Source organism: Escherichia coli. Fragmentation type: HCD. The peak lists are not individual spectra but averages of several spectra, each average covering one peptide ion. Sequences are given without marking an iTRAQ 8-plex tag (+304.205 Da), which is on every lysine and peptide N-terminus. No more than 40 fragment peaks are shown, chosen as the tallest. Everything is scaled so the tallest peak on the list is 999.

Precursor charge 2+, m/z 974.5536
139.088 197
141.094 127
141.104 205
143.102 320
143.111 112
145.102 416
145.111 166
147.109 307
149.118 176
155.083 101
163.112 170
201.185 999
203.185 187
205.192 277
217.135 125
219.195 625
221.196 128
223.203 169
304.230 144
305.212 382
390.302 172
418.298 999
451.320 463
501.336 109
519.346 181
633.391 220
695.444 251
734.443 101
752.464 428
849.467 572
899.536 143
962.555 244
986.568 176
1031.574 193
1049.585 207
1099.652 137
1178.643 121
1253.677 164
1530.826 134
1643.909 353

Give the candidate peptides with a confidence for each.
* LTNTDLSFGPFK, 99%

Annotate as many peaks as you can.
- 418.30: b1
- 849.47: b5
- 451.32: y1
- 752.46: y4
- 305.21: intact tag
- 695.44: y3
- 962.56: b6
- 633.39: b3
- 1049.59: b7
- 1031.57: b7-H2O
- 519.35: b2
- 986.57: y6
- 390.30: a1
- 1253.68: b9
- 899.54: y5
- 1099.65: y7
- 1530.83: y11
- 1178.64: b8-H2O
- 501.34: b2-H2O
- 734.44: b4
- 155.08: int(GP)

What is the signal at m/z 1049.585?
The peak at m/z 1049.585 is the ion b7, which here means the first 7 residues (LTNTDLS), charge 1+.

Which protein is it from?
Nucleoside-specific channel-forming protein Tsx (tsx, P0A927), residues 111 to 122.

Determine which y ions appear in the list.
y1, y3, y4, y5, y6, y7 and y11.